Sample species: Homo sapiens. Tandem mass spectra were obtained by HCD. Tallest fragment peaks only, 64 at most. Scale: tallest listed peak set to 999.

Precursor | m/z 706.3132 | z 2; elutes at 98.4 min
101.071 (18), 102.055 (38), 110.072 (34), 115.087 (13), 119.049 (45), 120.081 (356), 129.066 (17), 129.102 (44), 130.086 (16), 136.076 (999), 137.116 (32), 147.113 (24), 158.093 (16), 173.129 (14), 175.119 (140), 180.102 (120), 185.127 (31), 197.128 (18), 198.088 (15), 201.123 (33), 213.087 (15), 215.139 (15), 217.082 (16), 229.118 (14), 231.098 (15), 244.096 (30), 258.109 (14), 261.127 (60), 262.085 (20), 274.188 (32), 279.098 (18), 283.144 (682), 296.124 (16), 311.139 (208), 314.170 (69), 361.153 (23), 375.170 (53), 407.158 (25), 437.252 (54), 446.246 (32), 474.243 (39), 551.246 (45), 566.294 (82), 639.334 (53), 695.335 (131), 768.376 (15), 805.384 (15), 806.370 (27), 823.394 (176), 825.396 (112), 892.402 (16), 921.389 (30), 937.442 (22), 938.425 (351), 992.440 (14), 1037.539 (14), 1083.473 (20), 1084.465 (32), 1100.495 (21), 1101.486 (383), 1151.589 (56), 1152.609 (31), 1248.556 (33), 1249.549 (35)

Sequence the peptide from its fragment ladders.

The precursor m/z of 706.3132 at charge 2+ translates to a neutral mass of 1410.612 Da.

Reading from the C-terminal end, the y series starts at water plus a proton (19.018):
y1 175.119: +156.101 = R
y2 274.188: +99.069 = V
y3 437.252: +163.064 = Y
y4 566.294: +129.042 = E
y5 695.335: +129.041 = E
y6 823.394: +128.059 = Q
y7 938.425: +115.031 = a gap consistent with D
y8 1101.486: +163.061 = Y
y9 1248.556: +147.070 = F
Final y -> MH+: 163.06 = Y

What the steps support is YFY[gap 115.031]QEEYVR; they leave the rest open.

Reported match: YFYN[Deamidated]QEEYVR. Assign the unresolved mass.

115.031: N[Deamidated], 115.027 by calculation
Calculated mass 1410.609 Da; observed 1410.612 Da.

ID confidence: 99%
Peaks accounted for: {"y1": 175.119, "y2": 274.188, "y3": 437.252, "y4": 566.294, "y5": 695.335, "y6": 823.394, "y7": 938.425, "y8": 1101.486, "y8++": 551.246, "y9": 1248.556, "b2": 311.139, "y1-NH3": 158.093, "y6-H2O": 805.384, "y6-NH3": 806.370, "y7-NH3": 921.389, "y8-H2O": 1083.473, "y8-NH3": 1084.465, "a2": 283.144, "internal QE": 258.109, "internal YN[Deamidated]": 279.098, "internal YN[Deamidated]Q": 407.158, "imm(Q)": 101.071, "imm(E)": 102.055, "imm(F)": 120.081, "imm(Y)": 136.076, "y9 13C": 1249.549}